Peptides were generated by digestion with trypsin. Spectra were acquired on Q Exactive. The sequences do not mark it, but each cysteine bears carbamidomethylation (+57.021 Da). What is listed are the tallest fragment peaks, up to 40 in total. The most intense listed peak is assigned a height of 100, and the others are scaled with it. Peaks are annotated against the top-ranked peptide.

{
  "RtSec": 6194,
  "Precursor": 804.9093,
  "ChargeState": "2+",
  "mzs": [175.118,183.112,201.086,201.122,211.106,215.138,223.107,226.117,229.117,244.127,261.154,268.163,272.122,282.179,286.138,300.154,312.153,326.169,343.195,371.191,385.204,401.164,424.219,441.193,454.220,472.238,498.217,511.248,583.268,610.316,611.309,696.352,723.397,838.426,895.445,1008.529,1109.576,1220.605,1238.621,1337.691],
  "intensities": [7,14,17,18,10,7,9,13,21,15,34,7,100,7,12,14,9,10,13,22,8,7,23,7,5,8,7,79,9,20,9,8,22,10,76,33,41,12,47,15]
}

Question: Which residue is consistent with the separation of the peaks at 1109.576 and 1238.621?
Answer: Peak-to-peak difference 129.045; matches glutamate (E), residue mass 129.043.

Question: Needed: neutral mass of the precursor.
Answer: 1607.804 Da, calculated as (m/z − 1.00728) × 2.

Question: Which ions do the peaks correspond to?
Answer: 261.154 is y_2, 424.219 is y_3, 511.248 is y_4, 610.316 is y_5, 723.397 is y_6, 838.426 is y_7, 895.445 is y_8, 1008.529 is y_9, 1109.576 is y_10, 1238.621 is y_11, 1337.691 is y_12, 272.122 is b_3, 371.191 is b_4, 1220.605 is y_11-H2O, 583.268 is b_6-H2O, 696.352 is b_7-H2O, 244.127 is a_3, 343.195 is a_4, 201.086 is AE internal, 201.122 is EV-CO internal, 211.106 is EV-H2O internal, 215.138 is TL internal, 229.117 is EV internal, 286.138 is LGD internal, 300.154 is AEV internal, 385.204 is GDLV internal

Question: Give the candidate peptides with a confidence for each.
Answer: AAEVETLGDLVSYNK (99%)